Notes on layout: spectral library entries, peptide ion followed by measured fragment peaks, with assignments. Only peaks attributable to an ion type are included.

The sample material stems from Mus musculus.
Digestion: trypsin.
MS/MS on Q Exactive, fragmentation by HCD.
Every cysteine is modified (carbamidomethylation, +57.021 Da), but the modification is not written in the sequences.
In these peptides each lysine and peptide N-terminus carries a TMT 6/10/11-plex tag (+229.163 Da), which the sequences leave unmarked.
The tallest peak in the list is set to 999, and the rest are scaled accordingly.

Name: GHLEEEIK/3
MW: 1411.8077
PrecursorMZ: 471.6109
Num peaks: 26
102.0554 122 E immonium
110.0717 85 H immonium
212.6290 118 b2²⁺
215.1390 50 LE-CO internal
230.1702 224 whole tag
231.0976 30 EE-CO internal
241.0819 77 EE-H2O internal
243.1339 43 LE internal
259.0926 44 EE internal
259.1966 28 a1
269.1709 86 b3²⁺
287.1915 177 b1
333.6922 133 b4²⁺
359.2493 21 y1-NH3
376.2756 543 y1
396.2556 290 a2
398.2133 82 b5²⁺
424.2504 999 b2
489.3599 243 y2
509.3393 58 a3
537.3343 101 b3
600.3919 45 y3-H2O
618.4021 112 y3
666.3772 47 b4
729.4330 26 y4-H2O
747.4447 63 y4
Match probability: 0.99

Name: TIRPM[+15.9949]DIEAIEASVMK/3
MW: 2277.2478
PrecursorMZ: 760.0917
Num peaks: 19
102.0555 97 E immonium
230.1703 999 whole tag
331.2178 86 b1
376.2757 964 y1
444.3022 95 b2
480.2626 179 b6²⁺
507.3166 994 y2
583.3768 252 b3-NH3
601.3256 215 b8²⁺
606.3865 299 y3
636.8442 215 b9²⁺
693.4197 402 y4
757.9090 86 b11²⁺
758.4072 117 b11²⁺ M+1
764.4536 367 y5
893.4968 251 y6
895.5182 160 b6-CH4SO
1137.6426 90 b8-CH4SO
1208.6857 136 b9-CH4SO
Match probability: 0.99

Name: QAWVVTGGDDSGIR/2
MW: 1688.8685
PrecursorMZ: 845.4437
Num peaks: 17
158.0926 76 y1-NH3
175.1192 303 y1
230.1705 999 whole tag
330.2341 225 a1
358.2290 505 b1
401.2715 85 a2
429.2664 363 b2
432.2571 581 y4
547.2839 242 y5
587.3518 126 a3
615.3455 301 b3
714.4135 222 b4
813.4834 120 b5
877.4016 79 y9
976.4707 62 y10
1075.5371 71 y11
1332.6543 70 y13
Match probability: 0.99